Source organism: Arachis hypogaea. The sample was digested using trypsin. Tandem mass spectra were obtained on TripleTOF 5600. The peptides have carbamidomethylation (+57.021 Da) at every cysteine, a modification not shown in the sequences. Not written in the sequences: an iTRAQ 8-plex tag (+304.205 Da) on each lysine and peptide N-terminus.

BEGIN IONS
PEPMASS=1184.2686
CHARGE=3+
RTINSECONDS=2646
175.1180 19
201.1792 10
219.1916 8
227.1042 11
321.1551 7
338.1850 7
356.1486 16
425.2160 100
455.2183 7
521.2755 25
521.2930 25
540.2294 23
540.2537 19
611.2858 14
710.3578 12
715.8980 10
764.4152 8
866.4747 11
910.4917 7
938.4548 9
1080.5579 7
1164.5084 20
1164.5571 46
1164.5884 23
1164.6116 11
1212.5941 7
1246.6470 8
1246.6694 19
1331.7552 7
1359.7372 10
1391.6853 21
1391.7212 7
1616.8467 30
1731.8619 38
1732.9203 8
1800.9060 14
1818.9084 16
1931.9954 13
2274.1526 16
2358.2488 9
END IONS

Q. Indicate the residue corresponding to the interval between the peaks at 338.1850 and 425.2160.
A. The spacing comes out at 87.0310. That corresponds to serine (S), residue mass 87.0320.

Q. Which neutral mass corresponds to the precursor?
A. The calculation (m/z − 1.00728) × 3 returns 3549.784 Da.

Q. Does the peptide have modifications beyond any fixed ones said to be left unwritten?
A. Yes, it is modified: deamidation on N14 and deamidation on N27.

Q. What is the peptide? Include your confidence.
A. TDSRPSIANLAGEN(+0.98)SIIDNLPEEVVAN(+0.98)SYR 0.95

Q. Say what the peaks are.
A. 425.2160 y3, 1164.5571 y10, 1731.8619 b14, 1616.8467 b13, 521.2930 b2, 1391.6853 y12, 1246.6694 b9, 175.1180 y1, 1818.9084 b15, 2274.1526 b19, 611.2858 y5, 1800.9060 b15-H2O, 1931.9954 b16, 710.3578 y6, 227.1042 PE internal, 1359.7372 b10, 715.8980 b11^2, 938.4548 y8, 764.4152 b4, 321.1551 y2-NH3, 338.1850 y2, 1080.5579 b18^2, 1331.7552 a10

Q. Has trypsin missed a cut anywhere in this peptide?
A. Count: 0.

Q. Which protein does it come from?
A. Iso-Ara h3 (Q0GM57), residues 452 to 481 (shared; other genes: 1).

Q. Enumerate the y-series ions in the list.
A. y1, y2, y3, y5, y6, y8, y10 and y12.

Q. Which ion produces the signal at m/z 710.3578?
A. The peak at m/z 710.3578 is assigned to y6, which represents the last 6 residues (VANSYR), charge 1+.